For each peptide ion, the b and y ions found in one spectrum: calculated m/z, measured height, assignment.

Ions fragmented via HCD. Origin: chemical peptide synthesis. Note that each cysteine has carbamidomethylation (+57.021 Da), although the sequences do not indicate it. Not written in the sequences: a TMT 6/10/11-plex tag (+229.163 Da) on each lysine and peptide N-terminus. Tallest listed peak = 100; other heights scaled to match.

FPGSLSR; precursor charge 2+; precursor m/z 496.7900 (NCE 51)
175.119=100 [y1]
262.151=14 [y2]
375.235=6 [y3]
377.239=95 [b1]
462.267=7 [y4]
474.291=5 [b2]
519.289=13 [y5]
531.313=36 [b3]
616.341=31 [y6]
618.345=20 [b4]

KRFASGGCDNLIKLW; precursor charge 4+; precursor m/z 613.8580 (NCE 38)
205.097=17 [y1]
318.181=11 [y2]
372.268=1 [b2++]
441.585=4 [b8+++]
479.927=46 [b9+++]
481.321=2 [b4++]
517.942=42 [b10+++]
524.837=1 [b5++]
553.348=3 [b6++]
555.636=7 [b11+++]
581.858=5 [b7++]
661.874=6 [b8++]
675.439=58 [y3]
712.417=34 [b13+++]
719.387=81 [b9++]
750.112=3 [b14+++]
776.409=100 [b10++]
788.523=27 [y4]
832.951=15 [b11++]
889.493=3 [b12++]
901.607=3 [y5]

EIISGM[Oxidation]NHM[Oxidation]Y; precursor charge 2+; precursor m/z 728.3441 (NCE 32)
329.117=25 [y2]
359.213=36 [b1]
466.175=21 [y3]
472.297=40 [b2]
564.289=100 [b8++]
580.218=7 [y4]
585.381=60 [b3]
637.807=39 [b9++]
672.413=33 [b4]
729.434=45 [b5]
871.307=7 [y7]
876.470=39 [b6]
990.513=76 [b7]
1127.572=11 [b8]

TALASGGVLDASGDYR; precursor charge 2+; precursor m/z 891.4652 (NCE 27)
175.119=7 [y1]
331.218=12 [b1]
338.182=100 [y2]
402.255=13 [b2]
510.231=2 [y4]
515.339=20 [b3]
586.376=17 [b4]
597.263=2 [y5]
668.300=41 [y6]
673.408=9 [b5]
730.430=4 [b6]
783.327=3 [y7]
787.451=5 [b7]
886.520=9 [b8]
896.411=4 [y8]
999.604=6 [b9]
1052.501=3 [y10]
1109.522=9 [y11]
1114.631=30 [b10]
1185.668=4 [b11]
1196.554=12 [y12]
1267.591=14 [y13]
1272.700=3 [b12]
1380.675=6 [y14]
1444.748=42 [b14]
1451.713=7 [y15]
1607.811=2 [b15]

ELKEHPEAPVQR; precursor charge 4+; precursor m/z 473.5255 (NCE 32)
175.119=5 [y1]
250.153=7 [y4++]
285.672=1 [y5++]
303.178=2 [y2]
359.213=2 [b1]
365.890=8 [b5+++]
398.241=1 [b6+++]
398.719=44 [y7++]
402.246=3 [y3]
415.281=4 [b3++]
441.255=19 [b7+++]
464.934=10 [b8+++]
479.802=40 [b4++]
497.285=2 [b9+++]
499.299=32 [y4]
530.308=1 [b10+++]
548.332=100 [b5++]
570.336=34 [y5]
661.379=4 [b7++]
696.898=3 [b8++]
699.378=15 [y6]
796.431=8 [y7]
958.597=1 [b4]

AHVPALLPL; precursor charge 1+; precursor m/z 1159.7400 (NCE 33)
229.155=4 [y2]
301.207=11 [b1]
342.239=1 [y3]
438.266=71 [b2]
537.335=100 [b3]
623.413=3 [y6]
634.387=3 [b4]
705.424=15 [b5]
818.509=30 [b6]
859.540=1 [y8]
931.593=27 [b7]